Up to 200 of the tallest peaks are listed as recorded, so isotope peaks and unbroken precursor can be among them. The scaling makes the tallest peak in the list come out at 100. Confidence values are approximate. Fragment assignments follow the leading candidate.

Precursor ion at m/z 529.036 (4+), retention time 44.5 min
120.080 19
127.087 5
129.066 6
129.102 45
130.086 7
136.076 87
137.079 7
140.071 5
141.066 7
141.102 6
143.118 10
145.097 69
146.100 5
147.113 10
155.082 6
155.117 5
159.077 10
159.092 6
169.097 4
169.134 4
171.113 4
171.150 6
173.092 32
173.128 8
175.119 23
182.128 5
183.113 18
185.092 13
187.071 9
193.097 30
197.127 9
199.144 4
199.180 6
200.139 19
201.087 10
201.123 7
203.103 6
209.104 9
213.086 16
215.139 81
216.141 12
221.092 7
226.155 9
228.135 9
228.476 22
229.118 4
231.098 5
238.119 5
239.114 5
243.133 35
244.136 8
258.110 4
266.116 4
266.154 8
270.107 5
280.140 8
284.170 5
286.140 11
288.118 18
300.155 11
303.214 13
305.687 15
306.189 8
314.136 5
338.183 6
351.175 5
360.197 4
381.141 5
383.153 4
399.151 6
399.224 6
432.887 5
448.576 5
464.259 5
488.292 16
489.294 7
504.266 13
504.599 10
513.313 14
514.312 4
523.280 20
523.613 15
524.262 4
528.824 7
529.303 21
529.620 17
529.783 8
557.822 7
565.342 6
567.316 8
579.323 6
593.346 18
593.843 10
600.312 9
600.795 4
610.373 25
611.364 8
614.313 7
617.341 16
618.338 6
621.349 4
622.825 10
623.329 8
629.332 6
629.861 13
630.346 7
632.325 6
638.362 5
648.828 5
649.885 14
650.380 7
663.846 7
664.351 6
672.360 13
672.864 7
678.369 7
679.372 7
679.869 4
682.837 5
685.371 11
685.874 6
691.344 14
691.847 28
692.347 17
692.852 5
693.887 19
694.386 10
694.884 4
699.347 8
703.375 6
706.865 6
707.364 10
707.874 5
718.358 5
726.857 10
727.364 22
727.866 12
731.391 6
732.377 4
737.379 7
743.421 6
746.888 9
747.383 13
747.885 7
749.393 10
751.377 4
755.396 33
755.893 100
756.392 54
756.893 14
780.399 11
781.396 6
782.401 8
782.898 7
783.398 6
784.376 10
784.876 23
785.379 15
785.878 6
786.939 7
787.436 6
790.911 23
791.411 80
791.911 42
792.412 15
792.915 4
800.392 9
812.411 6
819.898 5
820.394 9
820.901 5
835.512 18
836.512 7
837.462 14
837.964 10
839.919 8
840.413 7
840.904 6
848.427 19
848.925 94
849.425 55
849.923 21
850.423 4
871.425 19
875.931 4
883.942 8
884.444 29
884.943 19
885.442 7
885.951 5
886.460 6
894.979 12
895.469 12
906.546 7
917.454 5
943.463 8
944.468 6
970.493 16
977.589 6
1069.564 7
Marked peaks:
* 175.12 = y(1)+
* 200.14 = a(2)+
* 228.14 = b(2)+
* 303.21 = y(2)+
* 513.31 = y(4)-H2O+
* 514.31 = y(4)-H2O+ 13C
* 565.34 = y(9)++
* 621.35 = y(10)-NH3++
* 629.33 = y(16)+++
* 629.86 = y(10)++
* 685.37 = y(11)-NH3++
* 685.87 = y(11)-NH3++ 13C
* 693.89 = y(11)++
* 694.39 = y(11)++ 13C
* 694.88 = y(11)++ 13C2
* 726.86 = b(13)-NH3++
* 727.36 = b(7)+
* 743.42 = y(12)++
* 786.94 = y(13)++
* 787.44 = y(13)++ 13C
* 837.46 = y(14)++
* 837.96 = y(14)++ 13C
* 894.98 = y(15)++
Sequences that fit:
1. QVPDTSVQETDRILVEKR - good
Molecular formula: C89H153N27O32
Theoretical neutral mass: 2112.1175 Da
Bond coverage: 10 of 17
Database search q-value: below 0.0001
Protein: ER membrane protein complex subunit 4 (EMC4, Q5J8M3)
Taxon: Homo sapiens
Measured neutral mass: 2112.115 Da
Residues whose order the peaks leave open: Q1-V2, T10-E16
Further peaks fit a co-eluting peptide: LETADAPARLEYYENARK, charge 4, m/z 528.27; its peaks: y(1)+ 147.11, b(2)+ 243.13, y(4)+ 488.29, y(5)+ 617.34, y(6)+ 780.40, y(7)+ 943.46

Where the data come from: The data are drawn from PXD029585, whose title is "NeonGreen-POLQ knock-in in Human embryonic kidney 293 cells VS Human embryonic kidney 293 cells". The sample under study is from Homo sapiens. Conditions of this sample: strain: HEK-293T; material: nuclear extract; extract: mNeonGreen-Trap immunoprecipitation. Protease: trypsin. Instrument: Orbitrap Exploris 480, HCD.